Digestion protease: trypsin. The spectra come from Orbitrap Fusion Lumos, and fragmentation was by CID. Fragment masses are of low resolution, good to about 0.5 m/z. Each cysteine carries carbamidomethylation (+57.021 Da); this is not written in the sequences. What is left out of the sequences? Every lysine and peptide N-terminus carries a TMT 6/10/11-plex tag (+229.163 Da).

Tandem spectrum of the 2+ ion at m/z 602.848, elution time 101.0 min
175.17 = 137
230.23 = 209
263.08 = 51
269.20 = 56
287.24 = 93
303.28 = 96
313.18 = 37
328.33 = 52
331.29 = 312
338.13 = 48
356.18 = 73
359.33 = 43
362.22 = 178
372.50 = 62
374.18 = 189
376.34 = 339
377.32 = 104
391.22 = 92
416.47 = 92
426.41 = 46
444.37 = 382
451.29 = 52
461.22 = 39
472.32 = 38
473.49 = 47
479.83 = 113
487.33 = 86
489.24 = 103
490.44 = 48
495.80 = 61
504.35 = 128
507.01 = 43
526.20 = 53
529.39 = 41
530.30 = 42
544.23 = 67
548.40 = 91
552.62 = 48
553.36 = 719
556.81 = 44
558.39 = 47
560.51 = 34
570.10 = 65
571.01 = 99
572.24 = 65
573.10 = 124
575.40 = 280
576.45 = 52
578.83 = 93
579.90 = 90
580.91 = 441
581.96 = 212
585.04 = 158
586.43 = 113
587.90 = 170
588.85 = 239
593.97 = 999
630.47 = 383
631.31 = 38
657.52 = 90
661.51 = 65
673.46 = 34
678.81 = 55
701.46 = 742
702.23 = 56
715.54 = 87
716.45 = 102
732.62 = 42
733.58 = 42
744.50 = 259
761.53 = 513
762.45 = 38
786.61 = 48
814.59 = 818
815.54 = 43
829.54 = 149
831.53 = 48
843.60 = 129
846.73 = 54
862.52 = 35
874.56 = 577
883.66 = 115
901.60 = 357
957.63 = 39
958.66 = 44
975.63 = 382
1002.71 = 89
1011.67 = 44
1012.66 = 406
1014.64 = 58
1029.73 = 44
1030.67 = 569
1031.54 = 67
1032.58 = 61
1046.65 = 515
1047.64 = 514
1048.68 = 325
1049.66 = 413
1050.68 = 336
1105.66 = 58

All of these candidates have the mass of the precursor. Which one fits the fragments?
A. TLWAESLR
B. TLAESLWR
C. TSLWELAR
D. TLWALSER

D.

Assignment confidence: 99%
Annotation: y1 175.17, y3 391.22, y4 504.35, y5 575.40, y6 761.53, y7 874.56, b1 331.29, b2 444.37, b3 630.47, b4 701.46, b5 814.59, b6 901.60, b7 1030.67, y2-NH3 287.24, y3-NH3 374.18, y4-NH3 487.33, y5-NH3 558.39, y6-NH3 744.50, b2-H2O 426.41, b6-H2O 883.66, b7-H2O 1012.66, a1 303.28, a2 416.47, a4 673.46, a5 786.61, a7 1002.71, precursor-H2O^2 593.97, y5 iso1 576.45, b3 iso1 631.31, y6 iso1 762.45, b5 iso1 815.54, b7 iso1 1031.54